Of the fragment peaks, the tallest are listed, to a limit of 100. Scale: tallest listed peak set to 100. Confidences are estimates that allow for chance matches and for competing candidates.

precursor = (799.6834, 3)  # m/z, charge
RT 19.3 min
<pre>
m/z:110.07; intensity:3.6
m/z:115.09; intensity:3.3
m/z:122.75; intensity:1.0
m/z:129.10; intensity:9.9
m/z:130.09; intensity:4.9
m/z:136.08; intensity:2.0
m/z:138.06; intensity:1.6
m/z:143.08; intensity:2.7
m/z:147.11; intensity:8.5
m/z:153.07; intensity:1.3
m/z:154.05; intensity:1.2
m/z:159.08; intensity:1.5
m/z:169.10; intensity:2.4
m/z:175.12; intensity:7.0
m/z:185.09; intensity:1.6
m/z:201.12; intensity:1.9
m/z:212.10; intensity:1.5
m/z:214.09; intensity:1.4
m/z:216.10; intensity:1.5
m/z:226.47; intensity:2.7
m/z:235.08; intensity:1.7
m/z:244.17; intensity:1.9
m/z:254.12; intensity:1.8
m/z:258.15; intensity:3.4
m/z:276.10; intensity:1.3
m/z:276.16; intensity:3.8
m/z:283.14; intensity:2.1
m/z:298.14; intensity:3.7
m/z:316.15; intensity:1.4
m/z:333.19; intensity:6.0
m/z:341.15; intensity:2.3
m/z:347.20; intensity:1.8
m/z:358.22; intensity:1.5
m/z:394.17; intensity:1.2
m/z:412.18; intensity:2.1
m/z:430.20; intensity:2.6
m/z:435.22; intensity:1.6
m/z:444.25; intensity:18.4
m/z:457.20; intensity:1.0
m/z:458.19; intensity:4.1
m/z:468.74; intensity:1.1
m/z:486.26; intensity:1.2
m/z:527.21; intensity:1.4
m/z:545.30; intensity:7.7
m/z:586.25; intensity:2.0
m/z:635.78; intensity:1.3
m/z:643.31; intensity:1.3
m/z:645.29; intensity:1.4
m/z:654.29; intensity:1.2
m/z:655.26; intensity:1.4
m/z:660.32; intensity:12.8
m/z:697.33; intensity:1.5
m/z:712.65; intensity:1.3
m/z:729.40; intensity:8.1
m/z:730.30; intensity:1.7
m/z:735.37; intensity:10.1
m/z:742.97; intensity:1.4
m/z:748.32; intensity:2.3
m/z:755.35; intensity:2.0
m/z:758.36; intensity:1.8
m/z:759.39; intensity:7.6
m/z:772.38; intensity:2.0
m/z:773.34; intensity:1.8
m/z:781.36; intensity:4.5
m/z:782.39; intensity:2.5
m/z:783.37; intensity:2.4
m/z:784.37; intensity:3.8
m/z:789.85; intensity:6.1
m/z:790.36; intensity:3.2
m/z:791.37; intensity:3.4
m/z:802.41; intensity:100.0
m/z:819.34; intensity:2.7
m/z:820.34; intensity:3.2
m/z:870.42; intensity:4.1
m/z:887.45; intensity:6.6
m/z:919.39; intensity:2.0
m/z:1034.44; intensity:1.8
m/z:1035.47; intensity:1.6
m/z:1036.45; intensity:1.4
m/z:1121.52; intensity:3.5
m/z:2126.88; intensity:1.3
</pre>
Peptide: AAGTESSSGAPSSGESM[+15.9949]QVDTPAEK - secure
PTMs: oxidation on M17
Molecular formula: C94H153N27O44S
Precursor error: -0.1 ppm
Matched intensity: 39%
Backbone bonds with an ion: 14 of 24
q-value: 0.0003
Residues whose order the peaks leave open: G3-E5, S6-G9, P11-S13, G14-E15, S16-M17
Labelled peaks:
115.09	a2
129.10	y1-H2O
130.09	y1-NH3
143.08	b2
147.11	y1
216.10	int SGA
258.15	y2-H2O
276.16	y2
283.14	b4-H2O
298.14	int PAE
316.15	int VDT
347.20	y3
412.18	b5-H2O
430.20	b5
435.22	y8-H2O++
444.25	y4
458.19	int PSSGE
545.30	y5
586.25	b7-H2O
643.31	y6-NH3
645.29	y12-H2O++
654.29	y12++
660.32	y6
730.30	b9-H2O
748.32	b9
759.39	y7
789.85	y15++
819.34	b10
870.42	y8-NH3
887.45	y8
1121.52	y10

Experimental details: Cleavage enzyme: trypsin. The data were collected using HCD fragmentation.